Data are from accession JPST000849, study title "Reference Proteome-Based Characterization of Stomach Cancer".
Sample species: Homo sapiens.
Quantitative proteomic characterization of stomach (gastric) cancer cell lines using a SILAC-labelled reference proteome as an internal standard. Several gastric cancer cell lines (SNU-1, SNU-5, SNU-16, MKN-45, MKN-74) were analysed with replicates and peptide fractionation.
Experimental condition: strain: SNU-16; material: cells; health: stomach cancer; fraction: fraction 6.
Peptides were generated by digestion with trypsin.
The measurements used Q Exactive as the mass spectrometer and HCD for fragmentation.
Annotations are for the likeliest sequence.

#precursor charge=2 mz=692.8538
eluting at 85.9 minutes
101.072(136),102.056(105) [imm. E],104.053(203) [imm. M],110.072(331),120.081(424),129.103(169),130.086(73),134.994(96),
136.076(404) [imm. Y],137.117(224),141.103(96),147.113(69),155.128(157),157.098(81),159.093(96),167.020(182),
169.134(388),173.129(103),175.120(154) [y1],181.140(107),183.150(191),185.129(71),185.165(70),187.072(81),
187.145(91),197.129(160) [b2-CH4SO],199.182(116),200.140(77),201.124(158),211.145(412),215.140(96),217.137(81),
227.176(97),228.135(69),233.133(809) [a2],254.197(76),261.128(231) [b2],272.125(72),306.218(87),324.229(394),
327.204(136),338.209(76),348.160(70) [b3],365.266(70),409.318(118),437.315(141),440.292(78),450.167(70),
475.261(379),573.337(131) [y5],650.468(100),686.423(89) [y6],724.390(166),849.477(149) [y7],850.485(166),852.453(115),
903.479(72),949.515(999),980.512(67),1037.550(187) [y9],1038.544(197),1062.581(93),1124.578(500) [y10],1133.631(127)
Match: M(ox)ISGMYLGEIVR
Match probability: 0.99
Alternative assignments: none in contention
Theoretical neutral mass: 1383.6890 Da
Mass error: +2.9 ppm
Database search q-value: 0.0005
Observed mass: 1383.693 Da
Order not fixed by the main ion series: M1-I2, G4-M5, G8-V11